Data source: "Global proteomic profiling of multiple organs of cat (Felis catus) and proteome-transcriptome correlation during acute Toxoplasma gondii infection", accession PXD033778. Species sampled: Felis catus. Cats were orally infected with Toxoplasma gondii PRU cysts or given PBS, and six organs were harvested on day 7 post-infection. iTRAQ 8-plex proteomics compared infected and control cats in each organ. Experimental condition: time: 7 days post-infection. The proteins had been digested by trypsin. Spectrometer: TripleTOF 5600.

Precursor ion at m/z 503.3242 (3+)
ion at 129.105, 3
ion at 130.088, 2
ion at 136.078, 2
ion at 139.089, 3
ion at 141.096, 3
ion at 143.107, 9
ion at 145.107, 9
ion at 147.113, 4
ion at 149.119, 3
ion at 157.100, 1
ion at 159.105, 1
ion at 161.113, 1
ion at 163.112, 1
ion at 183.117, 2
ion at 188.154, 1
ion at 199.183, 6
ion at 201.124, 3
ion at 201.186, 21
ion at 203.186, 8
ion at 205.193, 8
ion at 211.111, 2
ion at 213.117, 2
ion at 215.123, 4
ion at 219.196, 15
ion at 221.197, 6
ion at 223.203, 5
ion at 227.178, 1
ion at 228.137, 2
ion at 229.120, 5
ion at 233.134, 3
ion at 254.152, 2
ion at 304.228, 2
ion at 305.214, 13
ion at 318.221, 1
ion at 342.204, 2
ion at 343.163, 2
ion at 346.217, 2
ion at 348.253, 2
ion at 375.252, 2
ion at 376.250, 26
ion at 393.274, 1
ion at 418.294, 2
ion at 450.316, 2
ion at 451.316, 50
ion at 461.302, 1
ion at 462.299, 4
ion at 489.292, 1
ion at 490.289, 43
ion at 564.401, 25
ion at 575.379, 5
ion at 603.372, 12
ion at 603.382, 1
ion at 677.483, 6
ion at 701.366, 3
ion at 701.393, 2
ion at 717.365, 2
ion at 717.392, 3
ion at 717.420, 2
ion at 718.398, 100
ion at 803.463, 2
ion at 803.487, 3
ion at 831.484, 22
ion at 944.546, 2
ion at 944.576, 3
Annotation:
whole tag: 305.214
a1: 348.253
b1: 376.250
y1: 451.316
a2: 462.299
b2: 490.289
y2: 564.401
a3: 575.379
b3: 603.372
y3: 677.483
b4-NH3: 701.366
b4: 718.398
a5: 803.487
b5: 831.484
b6: 944.576
Hits: {"(itraq8)-ANLDILIK(itraq8)": 0.99}
Modified residues: an iTRAQ 8-plex tag on the N-terminus and an iTRAQ 8-plex tag on K8
Precursor mass error: -5.8 ppm
Intensity explained: 65%
Cleavages seen: 7 of 7
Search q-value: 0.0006
Neutral mass: 1506.951 Da